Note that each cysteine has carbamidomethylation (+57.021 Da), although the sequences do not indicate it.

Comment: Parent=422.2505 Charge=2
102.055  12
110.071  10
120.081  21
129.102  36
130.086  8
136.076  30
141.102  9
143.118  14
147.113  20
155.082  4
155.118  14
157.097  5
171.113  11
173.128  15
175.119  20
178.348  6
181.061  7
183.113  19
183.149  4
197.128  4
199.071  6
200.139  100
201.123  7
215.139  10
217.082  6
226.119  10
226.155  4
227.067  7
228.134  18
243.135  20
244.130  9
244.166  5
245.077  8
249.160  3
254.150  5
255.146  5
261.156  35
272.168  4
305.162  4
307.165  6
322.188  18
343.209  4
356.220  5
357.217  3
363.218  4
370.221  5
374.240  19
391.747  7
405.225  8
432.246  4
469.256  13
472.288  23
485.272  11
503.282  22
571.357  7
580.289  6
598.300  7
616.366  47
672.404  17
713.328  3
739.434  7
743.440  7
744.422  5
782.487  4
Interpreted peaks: 147.11: y1 +K; 261.16: y2 +N; 374.24: y3 +I; 503.28: y4 +E; 616.37: y5 +L; 228.13: b2 +NI; 129.10: y1-H2O; 130.09: y1-NH3; 244.13: y2-NH3; 357.22: y3-NH3; 485.27: y4-H2O; 356.22: y6-H2O++; 200.14: a2; 102.06: immonium E
Top candidate: NILEINK, firm
Modifications: none; Chemical formula: C37H66N10O12; Calculated mass: 842.4862 Da; Mass error: +0.3 ppm; Matched intensity: 43%; Bonds covered: 5 of 6; Source protein: Delta(24)-sterol reductase (DIM, Q39085); Residues: 117-123; Taxon: Arabidopsis thaliana; Neutral mass: 842.486 Da; Residues whose order the peaks leave open: N1-I2

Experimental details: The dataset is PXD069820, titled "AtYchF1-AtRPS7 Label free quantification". Organism: Arabidopsis thaliana. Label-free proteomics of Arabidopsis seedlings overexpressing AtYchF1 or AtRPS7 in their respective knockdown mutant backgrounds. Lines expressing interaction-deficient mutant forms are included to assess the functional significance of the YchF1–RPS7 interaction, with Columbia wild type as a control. The sample: material: whole seedlings; time: 11 days old. Proteins were cut into peptides with trypsin. Peptides were fragmented with HCD and the spectra were recorded on Orbitrap Fusion Lumos.